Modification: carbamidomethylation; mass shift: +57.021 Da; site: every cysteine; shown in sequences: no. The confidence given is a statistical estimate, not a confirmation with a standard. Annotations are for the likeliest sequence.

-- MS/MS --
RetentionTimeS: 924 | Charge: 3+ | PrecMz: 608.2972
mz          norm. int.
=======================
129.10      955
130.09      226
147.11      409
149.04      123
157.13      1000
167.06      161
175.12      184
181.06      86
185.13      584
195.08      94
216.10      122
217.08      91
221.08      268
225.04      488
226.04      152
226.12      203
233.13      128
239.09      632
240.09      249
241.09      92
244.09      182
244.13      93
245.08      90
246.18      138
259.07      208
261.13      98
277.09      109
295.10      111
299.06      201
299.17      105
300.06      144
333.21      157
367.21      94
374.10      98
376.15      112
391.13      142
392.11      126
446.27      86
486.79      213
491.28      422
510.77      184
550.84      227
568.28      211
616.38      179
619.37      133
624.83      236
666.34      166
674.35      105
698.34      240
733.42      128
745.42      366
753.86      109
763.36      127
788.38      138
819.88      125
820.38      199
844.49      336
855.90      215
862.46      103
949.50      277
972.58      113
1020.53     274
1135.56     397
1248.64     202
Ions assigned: 147.11 y1, 246.18 y2, 333.21 y3, 491.28 y5, 619.37 y6, 733.42 y7, 367.21 y7^2+, 862.46 y8, 949.50 y9, 1020.53 y10, 510.77 y10^2+, 1135.56 y11, 568.28 y11^2+, 1248.64 y12, 624.83 y12^2+, 698.34 y13^2+, 819.88 y15^2+, 185.13 b2, 299.17 b3, 129.10 y1-H2O, 130.09 y1-NH3, 666.34 y13-CH4SO^2+, 753.86 y14-H2O^2+, 157.13 a2, 216.10 internal NE-CO, 217.08 internal SE, 233.13 internal M[Oxidation]L-CO, 244.09 internal NE, 259.07 internal EM[Oxidation]-H2O, 261.13 internal M[Oxidation]L, 277.09 internal EM[Oxidation], 376.15 internal M[Oxidation]LD, 391.13 internal NEM[Oxidation], 820.38 y15^2+ iso1
ID: LANEM[Oxidation]LDASENKGTSVK
Estimated confidence: 90%
Modified residues: oxidation on M5; Theoretical neutral mass: 1821.8778 Da; Mass error: -4.4 ppm; Bond coverage: 14 of 16; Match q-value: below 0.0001; Protein match: Small ribosomal subunit protein uS7 (rpsG, B6EPR6); Organism: Aliivibrio salmonicida; Measured neutral mass: 1821.870 Da

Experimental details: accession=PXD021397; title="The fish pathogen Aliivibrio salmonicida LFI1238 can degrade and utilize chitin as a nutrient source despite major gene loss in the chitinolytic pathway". Sample species: Aliivibrio salmonicida LFI1238. Sample details: strain: LFI1238; medium: minimal medium with 1% beta-chitin as sole carbon source; time: mid-exponential phase. Proteins were cut into peptides with trypsin. Instrument: Q Exactive, HCD.